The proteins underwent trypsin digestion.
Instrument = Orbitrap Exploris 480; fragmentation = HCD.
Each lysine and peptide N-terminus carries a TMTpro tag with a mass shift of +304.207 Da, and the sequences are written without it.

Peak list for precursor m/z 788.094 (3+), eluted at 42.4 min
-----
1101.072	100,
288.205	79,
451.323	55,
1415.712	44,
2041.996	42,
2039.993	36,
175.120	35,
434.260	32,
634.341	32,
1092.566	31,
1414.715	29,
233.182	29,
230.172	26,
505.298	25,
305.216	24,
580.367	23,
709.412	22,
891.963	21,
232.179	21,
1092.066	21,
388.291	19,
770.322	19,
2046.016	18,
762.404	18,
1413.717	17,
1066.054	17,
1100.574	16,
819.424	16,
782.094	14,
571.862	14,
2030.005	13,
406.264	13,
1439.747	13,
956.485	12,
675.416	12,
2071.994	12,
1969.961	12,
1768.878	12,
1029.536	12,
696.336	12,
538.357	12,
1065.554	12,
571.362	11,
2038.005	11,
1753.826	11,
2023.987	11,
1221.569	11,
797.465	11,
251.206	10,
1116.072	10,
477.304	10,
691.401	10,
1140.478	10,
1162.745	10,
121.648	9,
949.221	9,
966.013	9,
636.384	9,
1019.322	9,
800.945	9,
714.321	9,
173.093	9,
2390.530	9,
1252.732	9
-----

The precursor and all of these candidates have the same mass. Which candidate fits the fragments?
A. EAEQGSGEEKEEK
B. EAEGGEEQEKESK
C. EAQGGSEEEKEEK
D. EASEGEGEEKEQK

EAEQGSGEEKEEK, choice A. In terms of matched b and y ions, the counts are 13 for A, 6 for B, 9 for C and 4 for D.

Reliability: very high
Fragment ions: 451.323 y1, 434.260 b1, 634.341 b3, 505.298 b2, 305.216 intact tag, 580.367 y2, 709.412 y3, 891.963 b11^2, 762.404 b4, 819.424 b5, 782.094 p-H2O^3, 571.862 y4^2+i, 406.264 a1, 956.485 b12^2, 571.362 y4^2, 1221.569 b9, 477.304 a2, 691.401 y3-H2O, 800.945 y9^2